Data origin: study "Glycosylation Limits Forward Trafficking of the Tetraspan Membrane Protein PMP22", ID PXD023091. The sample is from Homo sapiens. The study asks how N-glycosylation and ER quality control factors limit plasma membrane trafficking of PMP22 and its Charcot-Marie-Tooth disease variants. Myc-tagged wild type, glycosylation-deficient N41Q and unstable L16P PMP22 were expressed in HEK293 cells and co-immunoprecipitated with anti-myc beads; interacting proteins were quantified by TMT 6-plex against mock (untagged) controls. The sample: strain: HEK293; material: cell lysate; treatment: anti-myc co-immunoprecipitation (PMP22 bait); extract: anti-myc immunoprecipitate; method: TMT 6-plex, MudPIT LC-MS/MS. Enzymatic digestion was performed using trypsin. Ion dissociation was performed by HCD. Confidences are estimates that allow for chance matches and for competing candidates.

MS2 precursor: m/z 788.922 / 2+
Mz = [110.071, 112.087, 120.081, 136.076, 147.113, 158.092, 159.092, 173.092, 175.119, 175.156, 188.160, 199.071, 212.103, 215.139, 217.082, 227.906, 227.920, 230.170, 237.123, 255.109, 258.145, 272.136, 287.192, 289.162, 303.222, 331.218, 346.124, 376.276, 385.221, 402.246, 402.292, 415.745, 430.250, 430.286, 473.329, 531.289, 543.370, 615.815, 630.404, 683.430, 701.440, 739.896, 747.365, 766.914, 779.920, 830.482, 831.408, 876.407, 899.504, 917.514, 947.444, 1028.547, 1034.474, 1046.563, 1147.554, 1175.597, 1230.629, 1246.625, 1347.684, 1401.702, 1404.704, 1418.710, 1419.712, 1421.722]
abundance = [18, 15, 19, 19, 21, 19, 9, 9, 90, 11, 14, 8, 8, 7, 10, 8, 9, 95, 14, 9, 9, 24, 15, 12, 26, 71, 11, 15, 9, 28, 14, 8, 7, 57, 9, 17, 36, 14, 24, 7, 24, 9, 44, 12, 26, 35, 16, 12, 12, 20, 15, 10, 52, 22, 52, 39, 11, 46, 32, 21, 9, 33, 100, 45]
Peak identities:
ion	m/z
y1	175.119
y2	289.162
y3	402.246
y4	531.289
y6	747.365
y7	876.407
y8	947.444
y9	1034.474
y10	1147.554
y11	1246.625
b1	331.218
b2	430.286
b3	543.370
b4	630.404
b5	701.440
b6	830.482
b7	917.514
b8	1046.563
b9	1175.597
y1-NH3	158.092
y2-NH3	272.136
y3-NH3	385.221
b5-H2O	683.430
b7-H2O	899.504
b8-H2O	1028.547
a1	303.222
a2	402.292
prec-H2O^2+	779.920
internal-ES-H2O	199.071
internal-ES	217.082
internal-ESE	346.124
imm. R-NH3	112.087
whole tag	230.170
Assignment: [+229.1629]-TVLSAESEELNR
Certainty: very strong, 99%
Calculated mass: 1575.8307 Da; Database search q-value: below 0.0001; Neutral mass: 1575.829 Da